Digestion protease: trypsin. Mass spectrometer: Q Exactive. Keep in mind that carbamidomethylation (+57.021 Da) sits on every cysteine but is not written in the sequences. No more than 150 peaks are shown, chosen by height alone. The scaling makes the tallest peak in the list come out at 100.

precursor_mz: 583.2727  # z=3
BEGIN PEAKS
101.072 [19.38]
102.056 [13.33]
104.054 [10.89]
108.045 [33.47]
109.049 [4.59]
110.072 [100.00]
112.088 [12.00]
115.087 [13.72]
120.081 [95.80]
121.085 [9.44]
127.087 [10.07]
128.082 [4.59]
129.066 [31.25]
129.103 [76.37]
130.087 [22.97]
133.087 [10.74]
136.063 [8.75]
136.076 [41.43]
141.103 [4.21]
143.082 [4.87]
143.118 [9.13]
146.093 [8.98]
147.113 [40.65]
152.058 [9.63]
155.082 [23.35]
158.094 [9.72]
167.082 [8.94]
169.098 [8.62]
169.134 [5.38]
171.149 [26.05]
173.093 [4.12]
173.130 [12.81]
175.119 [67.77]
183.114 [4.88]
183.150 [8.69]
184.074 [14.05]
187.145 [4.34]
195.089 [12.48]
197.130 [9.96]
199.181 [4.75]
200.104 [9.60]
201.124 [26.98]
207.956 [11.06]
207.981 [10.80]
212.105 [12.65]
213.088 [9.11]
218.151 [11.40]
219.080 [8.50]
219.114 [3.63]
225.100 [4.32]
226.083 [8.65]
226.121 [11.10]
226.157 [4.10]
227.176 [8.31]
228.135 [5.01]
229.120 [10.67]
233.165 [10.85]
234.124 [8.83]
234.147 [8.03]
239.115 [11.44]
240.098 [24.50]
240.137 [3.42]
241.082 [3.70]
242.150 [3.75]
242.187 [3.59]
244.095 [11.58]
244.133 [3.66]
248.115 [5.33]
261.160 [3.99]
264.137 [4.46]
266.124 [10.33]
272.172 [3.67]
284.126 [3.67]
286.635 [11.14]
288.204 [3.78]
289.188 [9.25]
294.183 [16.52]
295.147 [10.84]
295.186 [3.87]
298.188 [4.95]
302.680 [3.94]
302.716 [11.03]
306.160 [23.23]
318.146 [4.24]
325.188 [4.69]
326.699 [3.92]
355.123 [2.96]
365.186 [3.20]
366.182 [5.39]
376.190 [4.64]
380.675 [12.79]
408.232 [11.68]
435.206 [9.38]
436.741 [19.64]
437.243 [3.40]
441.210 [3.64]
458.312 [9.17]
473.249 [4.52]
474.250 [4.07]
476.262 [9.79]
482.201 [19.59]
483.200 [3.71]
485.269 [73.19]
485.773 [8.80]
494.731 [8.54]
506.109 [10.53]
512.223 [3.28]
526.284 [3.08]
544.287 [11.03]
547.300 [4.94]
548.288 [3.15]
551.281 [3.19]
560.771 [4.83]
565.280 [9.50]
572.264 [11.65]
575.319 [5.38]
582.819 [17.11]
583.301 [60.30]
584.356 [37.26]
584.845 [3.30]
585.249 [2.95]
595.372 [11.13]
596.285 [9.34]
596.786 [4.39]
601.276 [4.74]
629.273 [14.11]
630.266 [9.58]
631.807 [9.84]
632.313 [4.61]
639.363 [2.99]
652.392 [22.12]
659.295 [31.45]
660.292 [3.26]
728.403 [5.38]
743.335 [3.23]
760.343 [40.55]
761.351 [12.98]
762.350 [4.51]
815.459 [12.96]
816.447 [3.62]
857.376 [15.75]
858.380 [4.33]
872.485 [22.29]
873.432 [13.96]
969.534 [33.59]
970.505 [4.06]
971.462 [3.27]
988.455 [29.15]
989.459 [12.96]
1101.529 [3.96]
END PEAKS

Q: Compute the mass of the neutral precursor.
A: Evaluating 3 × (m/z − 1.00728) gives 1746.796 Da.

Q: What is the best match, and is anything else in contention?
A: {"QQENFIDITSHEMR": "99%"}

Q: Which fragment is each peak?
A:
175.119: y1
306.160: y2
435.206: y3
572.264: y4
286.635: y4^2
659.295: y5
760.343: y6
380.675: y6^2
873.432: y7
988.455: y8
494.731: y8^2
1101.529: y9
158.094: y1-NH3
239.115: b2-H2O
240.098: b2-NH3
482.201: b4-H2O
629.273: b5-H2O
743.335: b6-NH3
857.376: b7-H2O
101.072: a1
376.190: int. FID
102.056: immonium E
104.054: immonium M
110.072: immonium H
112.088: immonium R-NH3
120.081: immonium F
121.085: immonium F M+1
483.200: b4-H2O M+1
761.351: y6 M+1
762.350: y6 M+2
858.380: b7-H2O M+1
989.459: y8 M+1